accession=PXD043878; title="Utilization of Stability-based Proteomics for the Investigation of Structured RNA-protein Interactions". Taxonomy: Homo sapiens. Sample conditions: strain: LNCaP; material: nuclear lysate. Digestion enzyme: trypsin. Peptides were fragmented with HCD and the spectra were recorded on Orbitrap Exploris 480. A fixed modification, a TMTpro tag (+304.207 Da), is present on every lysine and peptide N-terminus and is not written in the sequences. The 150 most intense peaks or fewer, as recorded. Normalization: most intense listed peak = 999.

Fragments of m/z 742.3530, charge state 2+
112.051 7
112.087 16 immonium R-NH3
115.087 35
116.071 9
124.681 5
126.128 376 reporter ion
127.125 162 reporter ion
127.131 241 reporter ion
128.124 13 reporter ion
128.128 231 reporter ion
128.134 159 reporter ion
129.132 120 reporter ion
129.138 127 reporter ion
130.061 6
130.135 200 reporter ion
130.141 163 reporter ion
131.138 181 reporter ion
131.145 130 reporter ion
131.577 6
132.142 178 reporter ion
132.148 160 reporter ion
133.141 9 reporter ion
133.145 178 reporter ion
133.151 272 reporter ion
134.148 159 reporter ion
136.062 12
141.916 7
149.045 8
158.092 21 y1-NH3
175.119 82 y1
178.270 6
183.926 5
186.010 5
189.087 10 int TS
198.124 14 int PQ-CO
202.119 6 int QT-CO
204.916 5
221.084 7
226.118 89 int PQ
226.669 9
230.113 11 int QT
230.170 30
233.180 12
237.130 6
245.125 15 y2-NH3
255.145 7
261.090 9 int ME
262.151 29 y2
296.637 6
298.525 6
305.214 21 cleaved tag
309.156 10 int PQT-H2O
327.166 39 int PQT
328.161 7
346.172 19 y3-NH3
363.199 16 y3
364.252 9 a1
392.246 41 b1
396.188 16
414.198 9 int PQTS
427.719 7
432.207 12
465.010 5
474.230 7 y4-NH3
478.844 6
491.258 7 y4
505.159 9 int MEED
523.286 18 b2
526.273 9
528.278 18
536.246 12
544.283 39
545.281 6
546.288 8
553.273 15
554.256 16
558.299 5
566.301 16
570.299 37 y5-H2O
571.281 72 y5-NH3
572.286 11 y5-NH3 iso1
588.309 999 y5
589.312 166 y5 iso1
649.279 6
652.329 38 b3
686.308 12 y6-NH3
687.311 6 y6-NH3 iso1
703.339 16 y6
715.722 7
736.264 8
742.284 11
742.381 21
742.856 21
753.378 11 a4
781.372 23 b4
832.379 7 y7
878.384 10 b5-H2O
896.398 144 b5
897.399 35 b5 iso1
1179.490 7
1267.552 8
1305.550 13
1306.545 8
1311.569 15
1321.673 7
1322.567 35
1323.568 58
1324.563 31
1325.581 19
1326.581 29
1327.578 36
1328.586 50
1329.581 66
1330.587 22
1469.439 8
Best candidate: SMEEDPQTSR (99%)
PTMs: only the fixed ones | Monoisotopic mass: 1482.6945 Da | Bond coverage: 9 of 9 | Source protein: DNA-dependent protein kinase catalytic subunit (PRKDC, P78527) | Position in protein: 237-246